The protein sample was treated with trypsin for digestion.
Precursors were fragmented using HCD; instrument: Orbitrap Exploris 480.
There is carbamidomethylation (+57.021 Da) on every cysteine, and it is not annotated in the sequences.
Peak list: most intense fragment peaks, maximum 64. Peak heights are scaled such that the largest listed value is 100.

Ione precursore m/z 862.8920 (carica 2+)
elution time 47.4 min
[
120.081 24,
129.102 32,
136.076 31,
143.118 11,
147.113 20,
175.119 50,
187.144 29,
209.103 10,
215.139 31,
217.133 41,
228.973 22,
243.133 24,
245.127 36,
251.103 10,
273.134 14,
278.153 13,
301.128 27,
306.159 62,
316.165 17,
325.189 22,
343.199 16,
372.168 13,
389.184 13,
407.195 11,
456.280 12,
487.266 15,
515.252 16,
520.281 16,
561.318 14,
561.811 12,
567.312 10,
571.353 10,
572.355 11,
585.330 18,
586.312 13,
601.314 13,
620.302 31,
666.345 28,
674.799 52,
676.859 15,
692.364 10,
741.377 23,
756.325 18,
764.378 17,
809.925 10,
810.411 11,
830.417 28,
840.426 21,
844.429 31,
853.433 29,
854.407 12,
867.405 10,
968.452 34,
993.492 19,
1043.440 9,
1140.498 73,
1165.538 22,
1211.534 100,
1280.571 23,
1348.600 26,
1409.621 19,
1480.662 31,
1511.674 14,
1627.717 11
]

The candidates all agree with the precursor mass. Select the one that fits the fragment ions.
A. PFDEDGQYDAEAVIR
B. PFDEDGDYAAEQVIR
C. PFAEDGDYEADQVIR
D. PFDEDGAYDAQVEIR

Choice C (PFAEDGDYEADQVIR).

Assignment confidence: 99%
Ion assignments:
mz,ion
120.081,imm F
136.076,imm Y
175.119,y1
217.133,a2
245.127,b2
316.165,b3
993.492,y8
1165.538,y10
1280.571,y11
1409.621,y12
1480.662,y13
1627.717,y14